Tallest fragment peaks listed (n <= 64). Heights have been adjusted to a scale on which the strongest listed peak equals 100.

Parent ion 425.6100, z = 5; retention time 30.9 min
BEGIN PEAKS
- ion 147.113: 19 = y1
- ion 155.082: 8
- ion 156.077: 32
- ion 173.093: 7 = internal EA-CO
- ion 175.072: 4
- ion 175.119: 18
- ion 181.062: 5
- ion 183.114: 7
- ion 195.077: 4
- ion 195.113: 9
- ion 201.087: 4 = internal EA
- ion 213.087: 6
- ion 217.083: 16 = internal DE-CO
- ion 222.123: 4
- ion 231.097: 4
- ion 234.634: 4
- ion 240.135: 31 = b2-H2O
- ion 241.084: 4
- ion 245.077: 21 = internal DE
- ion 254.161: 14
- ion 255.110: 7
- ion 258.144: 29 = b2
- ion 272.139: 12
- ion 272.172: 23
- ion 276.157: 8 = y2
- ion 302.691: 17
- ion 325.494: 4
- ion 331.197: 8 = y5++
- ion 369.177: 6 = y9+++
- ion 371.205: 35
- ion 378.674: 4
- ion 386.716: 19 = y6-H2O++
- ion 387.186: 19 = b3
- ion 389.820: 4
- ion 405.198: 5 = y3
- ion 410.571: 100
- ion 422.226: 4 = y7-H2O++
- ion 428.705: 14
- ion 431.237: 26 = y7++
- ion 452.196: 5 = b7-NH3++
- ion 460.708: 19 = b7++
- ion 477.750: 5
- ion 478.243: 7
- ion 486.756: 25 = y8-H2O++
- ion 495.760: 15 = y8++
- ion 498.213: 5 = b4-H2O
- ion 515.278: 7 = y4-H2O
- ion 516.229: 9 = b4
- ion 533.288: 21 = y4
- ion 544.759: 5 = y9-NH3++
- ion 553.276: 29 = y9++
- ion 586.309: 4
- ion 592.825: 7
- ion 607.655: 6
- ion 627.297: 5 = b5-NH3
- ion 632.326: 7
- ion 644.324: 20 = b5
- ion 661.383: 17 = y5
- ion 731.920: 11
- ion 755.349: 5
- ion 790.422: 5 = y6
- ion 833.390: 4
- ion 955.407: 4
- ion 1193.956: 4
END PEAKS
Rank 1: KEEEKM[Oxidation]EVDEAEKKEEK
Reliability: 0.99
Other candidates: none found
Modified residues: oxidation on M6
Formula: C87H146N22O37S
Calculated monoisotopic mass: 2122.9940 Da
Matched intensity: 50%
Cleavages seen: 14 of 16
Taxon: Homo sapiens

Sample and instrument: The specimen is from Homo sapiens. Experimental condition: strain: OVISE; material: cultured cells; genotype: ARID1A mutant with tet-inducible wild-type ARID1A; treatment: doxycycline (ARID1A induction); dose: 1 µg/ml; time: 96 h; medium: RPMI 1640 with 10% fetal calf serum. The digest was prepared with trypsin. Tandem mass spectra were obtained by HCD.